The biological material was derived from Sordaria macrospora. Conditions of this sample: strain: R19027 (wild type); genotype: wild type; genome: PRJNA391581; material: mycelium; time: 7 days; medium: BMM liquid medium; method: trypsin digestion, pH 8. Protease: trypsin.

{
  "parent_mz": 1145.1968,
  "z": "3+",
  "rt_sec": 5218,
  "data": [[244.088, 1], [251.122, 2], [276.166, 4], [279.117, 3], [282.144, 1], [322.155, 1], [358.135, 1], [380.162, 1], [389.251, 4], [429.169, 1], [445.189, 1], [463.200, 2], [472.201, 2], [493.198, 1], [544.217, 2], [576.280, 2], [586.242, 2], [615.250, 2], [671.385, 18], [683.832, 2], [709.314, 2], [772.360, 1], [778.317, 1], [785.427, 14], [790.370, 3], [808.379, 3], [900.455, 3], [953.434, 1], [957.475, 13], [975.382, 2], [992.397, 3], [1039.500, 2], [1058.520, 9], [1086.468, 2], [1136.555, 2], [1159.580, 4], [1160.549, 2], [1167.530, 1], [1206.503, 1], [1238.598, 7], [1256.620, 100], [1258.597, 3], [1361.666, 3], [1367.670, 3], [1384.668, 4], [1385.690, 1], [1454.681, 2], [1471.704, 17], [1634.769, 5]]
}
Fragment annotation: 251.122 = a2 | 276.166 = y2 | 279.117 = b2 | 358.135 = internal-NDQ | 380.162 = b3 | 389.251 = y3 | 429.169 = internal-ANDQ | 463.200 = b4-H2O | 472.201 = internal-PTTGD | 544.217 = internal-NDQW | 576.280 = b5-H2O | 586.242 = internal-PTTGDN | 671.385 = y6 | 683.832 = y13-H2O++ | 709.314 = b6 | 785.427 = y7 | 790.370 = b7-H2O | 808.379 = b7 | 900.455 = y8 | 953.434 = b8-H2O | 957.475 = y9 | 1058.520 = y10 | 1086.468 = b9 | 1159.580 = y11 | 1167.530 = b10-H2O | 1238.598 = b11-H2O | 1256.620 = y12 | 1367.670 = y13-NH3 | 1384.668 = y13 | 1454.681 = y14-NH3 | 1471.704 = y14 | 1634.769 = y15
Interpretation: FMTTIDVYDVANDQWYSQPTTGDNPGQLTR
Confidence: near certain
Chemical formula: C150H221N39O52S
Cleavages seen: 17 of 29
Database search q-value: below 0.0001
Taxon: Sordaria macrospora
Measured neutral mass: 3432.569 Da
Order taken from the database: F1-M2, T4-D6, Y8-D9, V10-W15, P25-Q27, T29-R30